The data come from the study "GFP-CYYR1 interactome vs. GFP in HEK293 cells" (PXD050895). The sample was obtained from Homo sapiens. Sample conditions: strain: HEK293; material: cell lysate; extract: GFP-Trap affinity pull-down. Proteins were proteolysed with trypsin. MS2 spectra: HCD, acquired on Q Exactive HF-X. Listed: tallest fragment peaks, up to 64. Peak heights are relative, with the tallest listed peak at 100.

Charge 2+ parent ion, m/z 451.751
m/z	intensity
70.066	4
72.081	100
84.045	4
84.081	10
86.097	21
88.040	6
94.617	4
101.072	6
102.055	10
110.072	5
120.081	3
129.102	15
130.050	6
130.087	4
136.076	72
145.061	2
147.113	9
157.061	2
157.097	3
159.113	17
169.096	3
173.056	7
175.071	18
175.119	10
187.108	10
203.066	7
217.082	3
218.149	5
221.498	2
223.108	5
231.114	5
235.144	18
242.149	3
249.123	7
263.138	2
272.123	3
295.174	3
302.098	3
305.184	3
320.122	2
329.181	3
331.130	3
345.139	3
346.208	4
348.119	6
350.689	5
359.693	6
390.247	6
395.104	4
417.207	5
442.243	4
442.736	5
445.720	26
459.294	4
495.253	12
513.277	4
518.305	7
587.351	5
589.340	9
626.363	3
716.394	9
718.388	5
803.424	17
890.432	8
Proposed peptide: VSEQLQAK - 0.99
PTMs: none
Calculated monoisotopic mass: 901.4869 Da
Backbone bonds with an ion: 7 of 7
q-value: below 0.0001
Protein match: G2/mitotic-specific cyclin-B1 (CCNB1, P14635)
Position in protein: 52-59
Taxon: Homo sapiens
Precursor neutral mass: 901.487 Da
Order taken from the database: none
Annotated peaks: Imm-V at 72.081; Imm-E-H2O at 84.045; Imm-K-NH3 at 84.081; Imm-L/I at 86.097; Imm-Q at 101.072; Imm-E at 102.055; y1-H2O at 129.102; y1-NH3 at 130.087; y1 at 147.113; a2 at 159.113; b2-H2O at 169.096; b2 at 187.108; y2 at 218.149; y3-NH3 at 329.181; internal SEQ at 345.139; y3 at 346.208; y4 at 459.294; y5 at 587.351; y6 at 716.394; y7 at 803.424